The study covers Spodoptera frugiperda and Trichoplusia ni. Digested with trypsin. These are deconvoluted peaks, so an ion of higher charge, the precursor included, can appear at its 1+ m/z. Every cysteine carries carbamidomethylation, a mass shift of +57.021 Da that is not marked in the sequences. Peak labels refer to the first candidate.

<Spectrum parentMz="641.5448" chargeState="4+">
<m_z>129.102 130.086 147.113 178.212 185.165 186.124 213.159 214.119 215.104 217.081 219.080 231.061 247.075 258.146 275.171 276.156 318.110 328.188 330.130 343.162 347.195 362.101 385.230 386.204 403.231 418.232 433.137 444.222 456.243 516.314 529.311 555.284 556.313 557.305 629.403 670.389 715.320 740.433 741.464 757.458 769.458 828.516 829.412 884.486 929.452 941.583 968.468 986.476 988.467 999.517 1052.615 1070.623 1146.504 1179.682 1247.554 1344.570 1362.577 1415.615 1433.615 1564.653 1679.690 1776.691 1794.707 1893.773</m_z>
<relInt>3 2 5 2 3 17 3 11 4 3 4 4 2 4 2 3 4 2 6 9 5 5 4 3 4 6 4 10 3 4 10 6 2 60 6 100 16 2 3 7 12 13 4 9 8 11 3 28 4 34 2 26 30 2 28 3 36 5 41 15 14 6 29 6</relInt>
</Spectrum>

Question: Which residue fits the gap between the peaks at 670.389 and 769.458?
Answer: A residue mass of 99.068, that of valine (V), matches the observed gap of 99.069.

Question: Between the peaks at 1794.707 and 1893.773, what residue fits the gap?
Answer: The gap is 99.066, which matches valine (V), residue mass 99.068.

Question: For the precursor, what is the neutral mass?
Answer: It comes to 2562.150 Da, via (m/z − 1.00728) × 4.

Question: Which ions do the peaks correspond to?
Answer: 147.113 -> y1; 276.156 -> y2; 347.195 -> y3; 418.232 -> y4; 555.284 -> y5; 715.320 -> y6; 929.452 -> y8; 986.476 -> y9; 1146.504 -> y10; 1247.554 -> y11; 1362.577 -> y12; 1433.615 -> y13; 1564.653 -> y14; 1679.690 -> y15; 1794.707 -> y16; 1893.773 -> y17; 444.222 -> b4; 557.305 -> b5; 670.389 -> b6; 769.458 -> b7; 385.230 -> b7++; 884.486 -> b8; 999.517 -> b9; 129.102 -> y1-H2O; 130.086 -> y1-NH3; 258.146 -> y2-H2O; 968.468 -> y9-H2O; 1344.570 -> y12-H2O; 1415.615 -> y13-H2O; 1776.691 -> y16-H2O; 529.311 -> a5; 741.464 -> a7; 185.165 -> LV-CO internal; 213.159 -> LV internal; 215.104 -> VD internal; 217.081 -> DT internal; 219.080 -> DM-CO internal; 231.061 -> DD internal; 247.075 -> DM internal; 318.110 -> DMA internal; 328.188 -> LVD internal; 330.130 -> VDD internal; 362.101 -> DDM internal; 433.137 -> DDMA internal

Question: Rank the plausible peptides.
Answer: {"DRTAILVDDMADTCGTICHAAEK": "98%"}